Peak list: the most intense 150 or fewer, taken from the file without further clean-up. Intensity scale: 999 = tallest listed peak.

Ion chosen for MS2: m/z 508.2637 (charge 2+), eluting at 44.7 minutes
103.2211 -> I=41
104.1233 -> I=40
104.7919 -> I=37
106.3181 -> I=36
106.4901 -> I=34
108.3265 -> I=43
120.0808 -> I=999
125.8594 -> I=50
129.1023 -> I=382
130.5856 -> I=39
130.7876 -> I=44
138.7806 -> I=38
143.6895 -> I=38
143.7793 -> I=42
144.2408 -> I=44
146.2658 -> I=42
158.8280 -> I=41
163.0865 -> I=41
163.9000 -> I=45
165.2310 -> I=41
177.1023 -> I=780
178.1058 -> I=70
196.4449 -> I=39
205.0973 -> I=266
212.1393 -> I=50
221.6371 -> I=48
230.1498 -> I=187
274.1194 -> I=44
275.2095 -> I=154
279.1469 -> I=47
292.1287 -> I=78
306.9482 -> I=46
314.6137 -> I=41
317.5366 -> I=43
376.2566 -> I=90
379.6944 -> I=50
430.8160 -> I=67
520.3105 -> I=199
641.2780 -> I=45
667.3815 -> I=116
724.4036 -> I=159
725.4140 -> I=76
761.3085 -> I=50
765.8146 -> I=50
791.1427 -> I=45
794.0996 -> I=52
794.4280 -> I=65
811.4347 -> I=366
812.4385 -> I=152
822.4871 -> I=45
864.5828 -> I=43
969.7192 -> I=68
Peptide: GFSGFGSTKK
Match probability: 99%
PTMs: none
Calculated monoisotopic mass: 1014.5134 Da
Mass error: -0.6 ppm
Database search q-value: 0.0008
Protein: Zinc finger matrin-type protein 2 (ZMAT2, Q96NC0)
Ion assignments: immonium F = 120.08 | y(1)-H2O = 129.10 | a(2) = 177.10 | a(2) iso1 = 178.11 | b(2) = 205.10 | internal-TK-H2O = 212.14 | internal-TK = 230.15 | b(3)-H2O = 274.12 | y(2) = 275.21 | b(3) = 292.13 | y(3) = 376.26 | y(5) = 520.31 | y(6) = 667.38 | y(7) = 724.40 | y(8) = 811.43 | y(8) iso1 = 812.44

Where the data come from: The sample was obtained from Homo sapiens. Cell lysis, HLA class I capture with W6/32 or HLA-DR capture with L243 on Protein A Sepharose, acetic acid elution, MWCO filtration, C18 StageTip desalting; nanoLC-MS/MS on in-house C18 columns, Orbitrap Elite (patients) or Fusion Lumos (cell lines). Digestion enzyme: none used. Dissociation method: HCD.